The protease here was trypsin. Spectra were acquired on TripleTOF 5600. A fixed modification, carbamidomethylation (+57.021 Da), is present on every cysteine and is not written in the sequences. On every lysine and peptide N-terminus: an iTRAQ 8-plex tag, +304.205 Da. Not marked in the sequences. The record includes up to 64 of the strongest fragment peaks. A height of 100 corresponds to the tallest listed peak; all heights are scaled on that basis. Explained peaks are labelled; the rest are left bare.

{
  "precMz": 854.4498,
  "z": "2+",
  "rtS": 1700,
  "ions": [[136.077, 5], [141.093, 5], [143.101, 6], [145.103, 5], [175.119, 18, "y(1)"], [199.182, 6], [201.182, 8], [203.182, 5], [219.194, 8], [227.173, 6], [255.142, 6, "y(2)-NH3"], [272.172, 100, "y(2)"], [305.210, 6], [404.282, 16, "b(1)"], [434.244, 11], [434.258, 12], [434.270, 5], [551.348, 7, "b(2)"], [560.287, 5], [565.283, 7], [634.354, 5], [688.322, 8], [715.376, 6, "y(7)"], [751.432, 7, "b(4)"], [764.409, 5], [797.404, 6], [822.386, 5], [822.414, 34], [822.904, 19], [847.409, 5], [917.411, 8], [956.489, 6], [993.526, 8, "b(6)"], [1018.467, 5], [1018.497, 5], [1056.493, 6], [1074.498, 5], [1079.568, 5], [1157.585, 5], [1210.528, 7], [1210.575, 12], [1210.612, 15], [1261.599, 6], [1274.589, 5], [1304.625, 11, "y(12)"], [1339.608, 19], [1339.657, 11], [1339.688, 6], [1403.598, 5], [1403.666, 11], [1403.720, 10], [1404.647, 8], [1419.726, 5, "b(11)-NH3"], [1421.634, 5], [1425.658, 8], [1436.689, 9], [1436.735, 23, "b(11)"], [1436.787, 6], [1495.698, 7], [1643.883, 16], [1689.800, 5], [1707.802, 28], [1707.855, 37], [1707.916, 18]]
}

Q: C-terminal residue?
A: Arginine (R).

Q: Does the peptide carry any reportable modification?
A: None to report.

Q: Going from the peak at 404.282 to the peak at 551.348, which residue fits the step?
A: Gap 147.066: phenylalanine (F), residue mass 147.068.

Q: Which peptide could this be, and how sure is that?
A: VFAENQAGLSDPR
Confidence in the match: 99%
Lower-ranked matches: nothing close

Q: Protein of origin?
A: Titin (TTN, A0ABI8A553), residues 28590 to 28602.

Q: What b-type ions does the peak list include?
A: b1, b2, b4, b6 and b11.

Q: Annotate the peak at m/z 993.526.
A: That's b(6) at m/z 993.526, in other words the first 6 residues (VFAENQ), charge 1+.

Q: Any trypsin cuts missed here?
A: None.